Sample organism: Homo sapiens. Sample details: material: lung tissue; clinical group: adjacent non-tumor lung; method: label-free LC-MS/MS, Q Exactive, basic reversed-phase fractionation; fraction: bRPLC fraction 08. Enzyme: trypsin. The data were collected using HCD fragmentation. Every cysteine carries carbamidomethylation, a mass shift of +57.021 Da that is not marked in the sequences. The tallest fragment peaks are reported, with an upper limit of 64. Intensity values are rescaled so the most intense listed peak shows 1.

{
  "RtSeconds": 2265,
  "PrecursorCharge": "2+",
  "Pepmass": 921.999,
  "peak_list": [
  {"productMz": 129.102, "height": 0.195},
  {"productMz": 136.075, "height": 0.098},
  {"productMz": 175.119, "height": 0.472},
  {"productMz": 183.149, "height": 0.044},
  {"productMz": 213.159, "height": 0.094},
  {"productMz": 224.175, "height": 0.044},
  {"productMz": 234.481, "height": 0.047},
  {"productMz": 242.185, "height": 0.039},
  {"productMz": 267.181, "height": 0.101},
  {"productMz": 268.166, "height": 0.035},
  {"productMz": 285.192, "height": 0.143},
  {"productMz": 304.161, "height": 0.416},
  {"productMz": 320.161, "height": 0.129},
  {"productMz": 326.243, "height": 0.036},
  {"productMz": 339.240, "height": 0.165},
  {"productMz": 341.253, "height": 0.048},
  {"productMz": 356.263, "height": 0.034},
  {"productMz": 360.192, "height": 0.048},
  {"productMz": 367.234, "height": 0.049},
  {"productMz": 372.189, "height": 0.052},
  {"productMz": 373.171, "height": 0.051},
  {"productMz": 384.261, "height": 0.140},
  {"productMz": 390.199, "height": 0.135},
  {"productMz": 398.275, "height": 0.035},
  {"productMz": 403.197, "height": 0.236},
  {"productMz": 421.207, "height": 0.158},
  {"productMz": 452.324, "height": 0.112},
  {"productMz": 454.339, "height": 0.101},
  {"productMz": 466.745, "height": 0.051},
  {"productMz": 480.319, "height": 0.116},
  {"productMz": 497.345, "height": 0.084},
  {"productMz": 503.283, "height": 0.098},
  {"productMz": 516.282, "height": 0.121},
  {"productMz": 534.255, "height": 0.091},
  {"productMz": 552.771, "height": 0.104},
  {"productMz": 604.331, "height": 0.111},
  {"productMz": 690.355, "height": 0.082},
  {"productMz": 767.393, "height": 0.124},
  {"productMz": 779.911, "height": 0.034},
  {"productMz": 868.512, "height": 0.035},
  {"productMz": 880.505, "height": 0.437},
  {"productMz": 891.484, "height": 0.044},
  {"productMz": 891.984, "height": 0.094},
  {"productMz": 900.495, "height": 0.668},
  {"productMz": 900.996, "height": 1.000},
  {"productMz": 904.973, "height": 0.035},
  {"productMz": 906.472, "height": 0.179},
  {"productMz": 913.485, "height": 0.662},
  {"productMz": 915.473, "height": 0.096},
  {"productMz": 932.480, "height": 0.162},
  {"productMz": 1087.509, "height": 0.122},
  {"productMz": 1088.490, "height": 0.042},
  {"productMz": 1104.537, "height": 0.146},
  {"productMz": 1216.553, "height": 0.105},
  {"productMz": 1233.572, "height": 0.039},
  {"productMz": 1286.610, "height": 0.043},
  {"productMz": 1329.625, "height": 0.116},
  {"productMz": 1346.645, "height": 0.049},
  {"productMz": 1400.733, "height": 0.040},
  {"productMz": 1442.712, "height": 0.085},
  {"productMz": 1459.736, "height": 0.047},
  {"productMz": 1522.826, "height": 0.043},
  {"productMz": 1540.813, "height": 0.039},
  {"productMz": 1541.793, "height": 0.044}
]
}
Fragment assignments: 175.119 (y1), 304.161 (y2), 534.255 (y4), 690.355 (y5), 932.480 (y7), 466.745 (y7^2), 1104.537 (y9), 552.771 (y9^2), 1233.572 (y10), 1346.645 (y11), 1459.736 (y12), 779.911 (y13^2), 285.192 (b2), 384.261 (b3), 497.345 (b4), 1087.509 (y9-NH3), 1216.553 (y10-NH3), 1329.625 (y11-NH3), 1442.712 (y12-NH3), 1540.813 (y13-H2O), 1541.793 (y13-NH3), 267.181 (b2-H2O), 268.166 (b2-NH3), 367.234 (b3-NH3), 480.319 (b4-NH3), 1522.826 (b13-NH3), 356.263 (a3), 913.485 (p-NH3^2), 213.159 (internal-LV), 326.243 (internal-LVI)
Interpretation: (+43.01)-KLVIIEGDLERTEER - confident
Mods: carbamylation on the N-terminus
Matched intensity: 43%
Backbone bonds with an ion: 10 of 14
Source protein: Tropomyosin alpha-3 chain (TPM3, P06753)
Residues: 169-183
Organism: Homo sapiens
Measured neutral mass: 1841.983 Da